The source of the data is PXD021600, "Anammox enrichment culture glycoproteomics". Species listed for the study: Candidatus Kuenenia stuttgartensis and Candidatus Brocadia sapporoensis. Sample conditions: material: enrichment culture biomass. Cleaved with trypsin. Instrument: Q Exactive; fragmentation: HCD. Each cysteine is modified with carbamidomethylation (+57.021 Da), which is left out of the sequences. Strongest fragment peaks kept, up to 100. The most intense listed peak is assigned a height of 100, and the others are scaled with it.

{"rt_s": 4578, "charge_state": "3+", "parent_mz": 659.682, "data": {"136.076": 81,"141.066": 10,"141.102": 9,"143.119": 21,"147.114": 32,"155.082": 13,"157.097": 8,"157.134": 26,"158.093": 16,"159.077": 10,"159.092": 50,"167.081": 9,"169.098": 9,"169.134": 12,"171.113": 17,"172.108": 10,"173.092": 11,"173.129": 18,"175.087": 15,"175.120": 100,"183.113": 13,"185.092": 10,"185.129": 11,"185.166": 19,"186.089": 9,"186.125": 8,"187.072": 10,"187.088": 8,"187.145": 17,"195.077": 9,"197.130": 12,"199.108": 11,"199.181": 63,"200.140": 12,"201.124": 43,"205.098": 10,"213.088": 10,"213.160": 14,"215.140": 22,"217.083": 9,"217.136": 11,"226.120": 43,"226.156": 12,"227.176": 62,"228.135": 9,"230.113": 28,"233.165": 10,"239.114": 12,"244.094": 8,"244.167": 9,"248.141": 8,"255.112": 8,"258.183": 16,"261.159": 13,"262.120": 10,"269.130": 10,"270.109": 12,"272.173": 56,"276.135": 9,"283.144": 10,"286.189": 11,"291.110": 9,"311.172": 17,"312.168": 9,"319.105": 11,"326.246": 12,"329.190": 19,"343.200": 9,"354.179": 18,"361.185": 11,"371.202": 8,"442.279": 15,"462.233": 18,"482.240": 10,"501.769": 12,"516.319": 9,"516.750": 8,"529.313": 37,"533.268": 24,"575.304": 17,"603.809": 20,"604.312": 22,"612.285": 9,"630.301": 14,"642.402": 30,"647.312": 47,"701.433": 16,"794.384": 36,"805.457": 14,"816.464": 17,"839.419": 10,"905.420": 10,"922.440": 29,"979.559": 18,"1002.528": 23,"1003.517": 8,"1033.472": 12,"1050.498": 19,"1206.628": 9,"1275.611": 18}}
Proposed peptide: LLVTQFPQQQFNATADR
Certainty: 99%
Modified residues: none; Intensity explained: 28%; Bond coverage: 11 of 16; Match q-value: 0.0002; Protein match: Diheme cytochrome c (KsCSTR_31120, Q1Q516); Protein's organism: Kuenenia stuttgartiensis
Labelled peaks:
158.093: y1-NH3
175.120: y1
199.181: a2
227.176: b2
326.246: b3
354.179: internal-PQQ
361.185: y3
462.233: y4
482.240: internal-PQQQ
516.750: y9-H2O²⁺
533.268: y5
647.312: y6
794.384: y7
905.420: y8-NH3
922.440: y8
1033.472: y9-NH3
1050.498: y9
1275.611: y11